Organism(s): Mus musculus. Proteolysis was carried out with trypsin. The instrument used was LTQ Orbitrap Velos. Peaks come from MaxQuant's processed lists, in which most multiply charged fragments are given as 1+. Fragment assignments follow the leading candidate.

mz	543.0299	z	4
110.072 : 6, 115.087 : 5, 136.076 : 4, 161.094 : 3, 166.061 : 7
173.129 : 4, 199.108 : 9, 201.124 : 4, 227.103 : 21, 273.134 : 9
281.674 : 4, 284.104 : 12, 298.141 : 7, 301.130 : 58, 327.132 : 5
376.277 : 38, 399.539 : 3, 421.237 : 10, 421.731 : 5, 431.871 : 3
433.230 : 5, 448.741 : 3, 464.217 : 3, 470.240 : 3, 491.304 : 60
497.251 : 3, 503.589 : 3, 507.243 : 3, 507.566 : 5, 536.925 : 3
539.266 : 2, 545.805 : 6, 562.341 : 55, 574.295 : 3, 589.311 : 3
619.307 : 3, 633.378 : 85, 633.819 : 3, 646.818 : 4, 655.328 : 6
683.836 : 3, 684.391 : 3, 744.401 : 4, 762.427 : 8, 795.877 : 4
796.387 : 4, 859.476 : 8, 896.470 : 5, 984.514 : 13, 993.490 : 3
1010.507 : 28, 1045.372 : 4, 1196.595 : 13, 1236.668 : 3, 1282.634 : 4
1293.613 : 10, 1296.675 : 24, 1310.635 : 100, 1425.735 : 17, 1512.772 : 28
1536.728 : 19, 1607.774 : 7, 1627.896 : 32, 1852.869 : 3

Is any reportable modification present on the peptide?
Yes, report a TMT 6/10/11-plex tag on K5 and a TMT 6/10/11-plex tag on K15.

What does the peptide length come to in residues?
The peptide has 15 residues.

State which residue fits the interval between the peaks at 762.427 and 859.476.
For a gap of 97.049, the match is proline (P), with residue mass 97.053.

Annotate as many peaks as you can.
  110.072 imm. H
  136.076 imm. Y
  199.108 internal-PE-CO
  227.103 internal-PE
  273.134 a2
  281.674 y3^2
  298.141 internal-PEA
  301.130 b2
  327.132 internal-NPD
  376.277 y1
  399.539 b8^3
  421.237 y6-H2O^2
  421.731 y6-NH3^2
  491.304 y2
  562.341 y3
  633.378 y4
  646.818 b9-H2O^2
  684.391 internal-PDK(tmt)N
  762.427 y5
  795.877 b12-NH3^2
  859.476 y6
  896.470 internal-PDK(tmt)NPD
  984.514 b6
  1196.595 b8
  1282.634 a9
  1293.613 b9-NH3
  1310.635 b9
  1536.728 b11
  1607.774 b12

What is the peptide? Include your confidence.
YHPDK(tmt)NPDNPEAADK(tmt) [confident]